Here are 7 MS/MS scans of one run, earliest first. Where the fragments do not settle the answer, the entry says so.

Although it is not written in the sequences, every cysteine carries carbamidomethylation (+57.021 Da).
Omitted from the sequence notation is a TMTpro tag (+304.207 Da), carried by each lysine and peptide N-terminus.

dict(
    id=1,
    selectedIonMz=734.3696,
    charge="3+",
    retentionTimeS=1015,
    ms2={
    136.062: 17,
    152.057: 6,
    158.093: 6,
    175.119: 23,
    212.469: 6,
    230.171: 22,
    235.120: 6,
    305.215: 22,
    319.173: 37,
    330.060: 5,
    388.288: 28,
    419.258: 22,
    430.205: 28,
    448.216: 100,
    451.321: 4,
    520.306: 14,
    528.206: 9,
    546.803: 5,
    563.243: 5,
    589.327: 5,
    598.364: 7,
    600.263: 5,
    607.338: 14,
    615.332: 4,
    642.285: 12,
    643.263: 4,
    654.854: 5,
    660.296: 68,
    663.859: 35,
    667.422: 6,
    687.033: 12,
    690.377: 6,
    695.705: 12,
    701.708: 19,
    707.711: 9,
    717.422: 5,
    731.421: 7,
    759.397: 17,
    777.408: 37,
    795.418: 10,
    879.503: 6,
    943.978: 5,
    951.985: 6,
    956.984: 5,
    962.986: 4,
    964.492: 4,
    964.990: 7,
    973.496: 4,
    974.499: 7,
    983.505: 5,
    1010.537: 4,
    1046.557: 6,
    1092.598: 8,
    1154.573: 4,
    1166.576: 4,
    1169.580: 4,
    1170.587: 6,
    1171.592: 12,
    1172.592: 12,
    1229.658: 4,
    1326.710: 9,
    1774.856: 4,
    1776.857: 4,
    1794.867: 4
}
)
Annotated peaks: 158.09 -> y1-NH3 | 175.12 -> y1 | 235.12 -> internal-PH | 305.22 -> intact tag | 319.17 -> y3 | 419.26 -> b1 | 430.21 -> y4-H2O | 448.22 -> y4 | 520.31 -> b2 | 546.80 -> y7 2+ | 563.24 -> y5 | 589.33 -> b3-H2O | 607.34 -> b3 | 615.33 -> y8 2+ | 642.29 -> y6-H2O | 643.26 -> y6-NH3 | 654.85 -> y9-H2O 2+ | 660.30 -> y6 | 663.86 -> y9 2+ | 667.42 -> internal-PHK | 690.38 -> b4-H2O | 701.71 -> p-H3PO4 3+ | 777.41 -> b5-H3PO4 | 879.50 -> internal-PHKPD | 1092.60 -> y7 | 1229.66 -> y8 | 1326.71 -> y9
Top hit: NTSTS(ph)PHKPDEGSR (strong, 90%) or NTST(ph)SPHKPDEGSR (very weak, 10%)
The site of the modification is ambiguous.
Backbone bonds with an ion: 11 of 13; Measured neutral mass: 2200.087 Da

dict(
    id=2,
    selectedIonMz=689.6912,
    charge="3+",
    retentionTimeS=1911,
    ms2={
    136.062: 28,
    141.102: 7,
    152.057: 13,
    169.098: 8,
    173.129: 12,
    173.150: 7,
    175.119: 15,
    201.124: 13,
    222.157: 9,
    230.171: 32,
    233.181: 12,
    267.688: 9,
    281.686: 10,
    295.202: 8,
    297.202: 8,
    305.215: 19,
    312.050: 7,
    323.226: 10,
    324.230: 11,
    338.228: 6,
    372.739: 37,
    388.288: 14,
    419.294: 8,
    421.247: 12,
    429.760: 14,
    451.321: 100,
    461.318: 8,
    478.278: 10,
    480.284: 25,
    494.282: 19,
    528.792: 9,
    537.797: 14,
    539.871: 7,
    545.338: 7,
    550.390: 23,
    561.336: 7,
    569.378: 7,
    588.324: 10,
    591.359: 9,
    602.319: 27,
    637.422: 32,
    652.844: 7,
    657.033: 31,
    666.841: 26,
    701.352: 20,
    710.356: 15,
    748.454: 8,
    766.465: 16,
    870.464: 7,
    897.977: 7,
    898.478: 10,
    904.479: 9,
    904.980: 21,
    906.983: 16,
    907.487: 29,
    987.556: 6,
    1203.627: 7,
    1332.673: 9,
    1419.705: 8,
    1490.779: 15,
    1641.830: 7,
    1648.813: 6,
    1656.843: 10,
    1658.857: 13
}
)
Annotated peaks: 281.69 -> b2 2+ | 305.22 -> intact tag | 338.23 -> b3 2+ | 372.74 -> b4-H3PO4 2+ | 429.76 -> b5-H3PO4 2+ | 451.32 -> y1 | 461.32 -> b1 | 494.28 -> b6-H3PO4 2+ | 537.80 -> b7-H3PO4 2+ | 545.34 -> b2-NH3 | 550.39 -> y2 | 602.32 -> b8-H3PO4 2+ | 637.42 -> y3 | 657.03 -> p-H3PO4 3+ | 666.84 -> b9-H3PO4 2+ | 710.36 -> b10-H3PO4 2+ | 748.45 -> y4-H2O | 766.47 -> y4 | 987.56 -> b6-H3PO4 | 1203.63 -> b8-H3PO4 | 1332.67 -> b9-H3PO4 | 1419.71 -> b10-H3PO4
Top hit: RTLS(ph)NESEESVK (very strong, 99%)
Backbone bonds with an ion: 7 of 11; Measured neutral mass: 2066.052 Da

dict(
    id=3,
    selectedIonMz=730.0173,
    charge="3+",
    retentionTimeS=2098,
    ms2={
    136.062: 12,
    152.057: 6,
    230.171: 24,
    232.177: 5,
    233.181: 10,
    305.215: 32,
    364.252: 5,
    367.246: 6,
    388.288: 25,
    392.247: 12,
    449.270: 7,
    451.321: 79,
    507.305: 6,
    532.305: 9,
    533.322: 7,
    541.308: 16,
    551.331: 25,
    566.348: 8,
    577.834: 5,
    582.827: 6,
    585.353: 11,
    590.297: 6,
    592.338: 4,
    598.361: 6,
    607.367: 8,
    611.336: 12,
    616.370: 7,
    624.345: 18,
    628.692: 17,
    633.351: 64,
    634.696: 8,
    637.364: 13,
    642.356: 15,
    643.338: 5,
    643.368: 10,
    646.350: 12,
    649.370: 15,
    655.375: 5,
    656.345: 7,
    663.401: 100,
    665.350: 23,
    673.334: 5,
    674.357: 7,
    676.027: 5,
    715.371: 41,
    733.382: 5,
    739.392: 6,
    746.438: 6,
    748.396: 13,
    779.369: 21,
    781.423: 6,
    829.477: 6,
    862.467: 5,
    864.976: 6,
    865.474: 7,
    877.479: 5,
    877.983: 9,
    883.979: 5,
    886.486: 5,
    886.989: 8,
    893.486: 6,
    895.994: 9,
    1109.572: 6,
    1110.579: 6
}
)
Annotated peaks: 305.22 -> intact tag | 364.25 -> a1 | 367.25 -> internal-PLR | 392.25 -> b1 | 449.27 -> b2 | 451.32 -> y1 | 532.31 -> b3-CH4SO | 566.35 -> y2 | 607.37 -> y8-H3PO4 2+ | 646.35 -> b4-CH4SO | 663.40 -> y3 | 746.44 -> y4-H3PO4 | 779.37 -> b5-H3PO4
Top hit: SGM(ox)NS(ph)PLRTT(ph)PDK (strong, 90%) or SGM(ox)NS(ph)PLRT(ph)TPDK (very weak, 10%)
The site of the modification is ambiguous.
Backbone bonds with an ion: 5 of 12; Measured neutral mass: 2187.030 Da

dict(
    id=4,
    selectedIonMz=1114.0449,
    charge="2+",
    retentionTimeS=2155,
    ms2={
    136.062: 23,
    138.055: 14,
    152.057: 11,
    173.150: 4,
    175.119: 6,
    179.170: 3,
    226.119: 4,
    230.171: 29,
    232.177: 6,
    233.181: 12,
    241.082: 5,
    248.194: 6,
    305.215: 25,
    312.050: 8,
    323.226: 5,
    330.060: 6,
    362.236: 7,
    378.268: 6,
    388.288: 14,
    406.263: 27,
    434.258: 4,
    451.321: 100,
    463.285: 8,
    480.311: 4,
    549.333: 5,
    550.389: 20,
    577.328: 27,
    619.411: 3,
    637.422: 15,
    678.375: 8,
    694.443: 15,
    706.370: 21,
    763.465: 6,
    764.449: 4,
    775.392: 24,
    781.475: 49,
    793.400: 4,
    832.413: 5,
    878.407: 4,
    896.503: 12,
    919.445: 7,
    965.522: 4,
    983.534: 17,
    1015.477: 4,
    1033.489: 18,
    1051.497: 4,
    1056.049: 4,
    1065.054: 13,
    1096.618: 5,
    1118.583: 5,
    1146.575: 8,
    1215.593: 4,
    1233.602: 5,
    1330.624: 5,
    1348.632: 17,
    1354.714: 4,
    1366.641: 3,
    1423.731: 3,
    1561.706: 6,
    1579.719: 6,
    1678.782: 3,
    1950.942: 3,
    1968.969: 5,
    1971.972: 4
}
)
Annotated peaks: 305.22 -> intact tag | 378.27 -> a1 | 406.26 -> b1 | 451.32 -> y1 | 463.29 -> b2 | 549.33 -> a3 | 550.39 -> y2 | 577.33 -> b3 | 619.41 -> y3-H2O | 637.42 -> y3 | 678.38 -> a4 | 694.44 -> y4 | 706.37 -> b4 | 763.47 -> y5-H2O | 764.45 -> y5-NH3 | 775.39 -> b5-H3PO4 | 781.48 -> y5 | 832.41 -> b6-H3PO4 | 896.50 -> y6 | 919.45 -> b7-H3PO4 | 965.52 -> y7-H2O | 983.53 -> y7 | 1033.49 -> b8-H3PO4 | 1065.05 -> p-H3PO4 2+ | 1096.62 -> y8 | 1146.58 -> b9-H3PO4 | 1233.60 -> b10-H3PO4 | 1348.63 -> b11-H3PO4 | 1354.71 -> y11 | 1423.73 -> y12-H3PO4 | 1579.72 -> b14-H3PO4 | 1678.78 -> b15-H3PO4
Top hit: TGNES(ph)GSNLSDSGSVK (moderate, 65%) or TGNESGS(ph)NLSDSGSVK (very weak, 30%)
The site of the modification is ambiguous.
Measured neutral mass: 2226.075 Da

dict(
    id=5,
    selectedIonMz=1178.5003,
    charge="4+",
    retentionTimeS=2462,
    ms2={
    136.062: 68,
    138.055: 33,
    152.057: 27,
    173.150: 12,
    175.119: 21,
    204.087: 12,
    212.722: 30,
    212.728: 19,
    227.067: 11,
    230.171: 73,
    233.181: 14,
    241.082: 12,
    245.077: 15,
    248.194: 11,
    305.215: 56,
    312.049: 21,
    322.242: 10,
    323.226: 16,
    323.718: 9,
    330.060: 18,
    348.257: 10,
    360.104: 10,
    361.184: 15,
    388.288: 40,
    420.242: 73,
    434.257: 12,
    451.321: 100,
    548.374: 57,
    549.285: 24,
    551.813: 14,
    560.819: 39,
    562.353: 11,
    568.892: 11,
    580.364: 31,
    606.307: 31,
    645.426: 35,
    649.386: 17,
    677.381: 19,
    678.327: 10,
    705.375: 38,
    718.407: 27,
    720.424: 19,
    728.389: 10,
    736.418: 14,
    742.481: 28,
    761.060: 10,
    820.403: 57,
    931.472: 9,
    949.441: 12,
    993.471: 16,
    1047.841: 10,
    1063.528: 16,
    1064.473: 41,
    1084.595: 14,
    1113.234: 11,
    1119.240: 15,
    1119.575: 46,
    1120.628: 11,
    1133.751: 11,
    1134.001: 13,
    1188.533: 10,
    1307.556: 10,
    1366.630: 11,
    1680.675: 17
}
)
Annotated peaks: 305.22 -> intact tag | 360.10 -> internal-DED | 420.24 -> b1 | 451.32 -> y1 | 549.29 -> b2 | 560.82 -> y7-H3PO4 2+ | 562.35 -> y2-H2O | 580.36 -> y2 | 606.31 -> b3 | 649.39 -> y3-H3PO4 | 677.38 -> a4 | 705.38 -> b4 | 736.42 -> y4-H3PO4 | 820.40 -> b5 | 949.44 -> b6 | 1064.47 -> b7 | 1120.63 -> y7-H3PO4 | 1307.56 -> b9 | 1680.68 -> b12
Top hit: DEGVDEDNEEEDEDM(ox)EDKEENEEDREVSS(ph)EK (strong, 85%) or DEGVDEDNEEEDEDM(ox)EDKEENEEDREVS(ph)SEK (very weak, 5%)
The site of the modification is ambiguous.
Backbone bonds with an ion: 11 of 30; Measured neutral mass: 4709.972 Da

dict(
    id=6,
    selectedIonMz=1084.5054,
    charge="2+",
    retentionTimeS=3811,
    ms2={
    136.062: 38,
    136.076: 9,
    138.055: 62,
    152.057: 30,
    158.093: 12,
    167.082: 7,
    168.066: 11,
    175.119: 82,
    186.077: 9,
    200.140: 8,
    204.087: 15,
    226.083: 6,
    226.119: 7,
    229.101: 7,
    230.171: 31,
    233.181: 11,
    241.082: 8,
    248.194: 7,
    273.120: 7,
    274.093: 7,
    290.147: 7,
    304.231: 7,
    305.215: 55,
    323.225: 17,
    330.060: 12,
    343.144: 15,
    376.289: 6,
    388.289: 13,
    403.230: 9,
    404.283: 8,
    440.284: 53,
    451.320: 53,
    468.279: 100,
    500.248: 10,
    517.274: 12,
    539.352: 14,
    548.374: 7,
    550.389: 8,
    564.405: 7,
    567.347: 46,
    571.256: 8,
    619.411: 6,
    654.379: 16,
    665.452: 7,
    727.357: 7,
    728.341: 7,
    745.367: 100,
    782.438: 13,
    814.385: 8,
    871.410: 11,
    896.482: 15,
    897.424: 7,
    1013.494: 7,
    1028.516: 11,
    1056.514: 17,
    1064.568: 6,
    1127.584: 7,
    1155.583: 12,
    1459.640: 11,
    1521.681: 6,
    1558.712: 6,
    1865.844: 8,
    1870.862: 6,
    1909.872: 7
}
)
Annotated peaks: 136.08 -> imm. Y | 158.09 -> y1-NH3 | 175.12 -> y1 | 229.10 -> internal-PM | 273.12 -> y2-NH3 | 290.15 -> y2 | 305.22 -> intact tag | 343.14 -> internal-PMN | 403.23 -> y3 | 440.28 -> a1 | 468.28 -> b1 | 500.25 -> y4-NH3 | 517.27 -> y4 | 539.35 -> a2 | 567.35 -> b2 | 571.26 -> internal-PMNID | 654.38 -> b3 | 727.36 -> y6-H2O | 728.34 -> y6-NH3 | 745.37 -> y6 | 782.44 -> b4 | 814.39 -> y7-H3PO4 | 896.48 -> b5 | 1028.52 -> a6 | 1056.51 -> b6 | 1127.58 -> a7 | 1155.58 -> b7
Top hit: YVSQNCVTS(ph)PMNIDR (strong, 90%)
Backbone bonds with an ion: 12 of 14; Measured neutral mass: 2166.996 Da

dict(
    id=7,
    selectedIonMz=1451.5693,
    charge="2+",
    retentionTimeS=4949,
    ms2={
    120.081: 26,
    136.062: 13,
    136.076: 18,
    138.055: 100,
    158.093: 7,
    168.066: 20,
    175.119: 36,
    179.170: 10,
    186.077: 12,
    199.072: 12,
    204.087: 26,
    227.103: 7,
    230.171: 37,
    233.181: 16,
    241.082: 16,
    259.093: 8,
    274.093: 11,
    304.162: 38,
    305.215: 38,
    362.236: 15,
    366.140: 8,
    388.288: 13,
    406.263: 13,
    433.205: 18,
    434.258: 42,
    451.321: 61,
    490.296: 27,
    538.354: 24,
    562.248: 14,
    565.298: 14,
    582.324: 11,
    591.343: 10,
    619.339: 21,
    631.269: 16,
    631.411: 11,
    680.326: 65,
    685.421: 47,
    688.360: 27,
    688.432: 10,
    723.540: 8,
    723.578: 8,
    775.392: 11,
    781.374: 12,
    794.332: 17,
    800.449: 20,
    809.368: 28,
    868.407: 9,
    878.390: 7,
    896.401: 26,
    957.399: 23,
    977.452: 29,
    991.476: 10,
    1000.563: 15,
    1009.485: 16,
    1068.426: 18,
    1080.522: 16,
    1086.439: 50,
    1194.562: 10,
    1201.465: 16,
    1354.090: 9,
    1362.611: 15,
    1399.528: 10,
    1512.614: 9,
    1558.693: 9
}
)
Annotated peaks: 136.08 -> imm. Y | 158.09 -> y1-NH3 | 175.12 -> y1 | 304.16 -> y2 | 305.22 -> intact tag | 406.26 -> a1 | 433.21 -> y3 | 434.26 -> b1 | 562.25 -> y4 | 565.30 -> b2 | 631.27 -> y5-H3PO4 | 680.33 -> b3 | 781.37 -> a4 | 794.33 -> y6-H3PO4 | 809.37 -> b4 | 868.41 -> a5 | 878.39 -> b5-H2O | 896.40 -> b5 | 957.40 -> y7-H3PO4 | 991.48 -> b6-H2O | 1009.49 -> b6 | 1080.52 -> b7 | 1086.44 -> y8-H3PO4 | 1194.56 -> b8 | 1201.47 -> y9-H3PO4
Top hit: EMDESLANLS(ph)EDEYYS(ph)EEER (very strong, 99%)
Backbone bonds with an ion: 12 of 19; Measured neutral mass: 2901.124 Da

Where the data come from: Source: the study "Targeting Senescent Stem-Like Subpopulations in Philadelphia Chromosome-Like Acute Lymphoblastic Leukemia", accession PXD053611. The sample analysed here came from Mus musculus. Recorded for this sample: run type: fraction series; material: leukemia cells from xenograft; health: CRLF2-rearranged Ph-like B-cell acute lymphoblastic leukemia; treatment: ruxolitinib in vivo; extract: TiO2 phosphopeptide enrichment; mixed channels: ruxolitinib 0, 3, 7, 28, 56 days in two xenograft models; fraction: 3. The proteins underwent trypsin digestion. Peptides were fragmented with HCD and the spectra were recorded on Q Exactive HF.